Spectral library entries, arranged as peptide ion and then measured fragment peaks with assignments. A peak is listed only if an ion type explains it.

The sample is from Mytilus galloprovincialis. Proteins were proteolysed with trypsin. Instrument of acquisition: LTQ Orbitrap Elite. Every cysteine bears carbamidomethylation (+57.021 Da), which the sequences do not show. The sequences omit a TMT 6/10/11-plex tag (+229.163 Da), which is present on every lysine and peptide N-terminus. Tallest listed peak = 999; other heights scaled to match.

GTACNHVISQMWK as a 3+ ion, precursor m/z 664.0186
    101.070:21 "Imm-Q"
    110.071:861 "Imm-H"
    133.043:39 "Imm-C(cam)"
    159.091:27 "Imm-W"
    216.098:51 "int SQ"
    224.114:48 "int NH-CO"
    230.170:252 "intact tag"
    252.109:16 "int NH"
    275.082:18 "int CN"
    287.193:17 "b1"
    360.245:15 "a2"
    376.276:216 "y1"
    388.240:65 "b2"
    427.193:21 "b6-NH3 2+"
    431.281:34 "a3"
    459.276:182 "b3"
    562.355:222 "y2"
    591.312:111 "a4"
    619.307:349 "b4"
    693.395:127 "y3"
    705.354:290 "a5"
    733.350:999 "b5"
    804.430:32 "y4-NH3"
    821.453:47 "y4"
    842.413:410 "a6"
    853.383:22 "b6-NH3"
    870.411:228 "b6"
    908.486:193 "y5"
    969.478:44 "b7"
    1021.570:149 "y6"
    1120.639:34 "y7"
Probability correct: 99%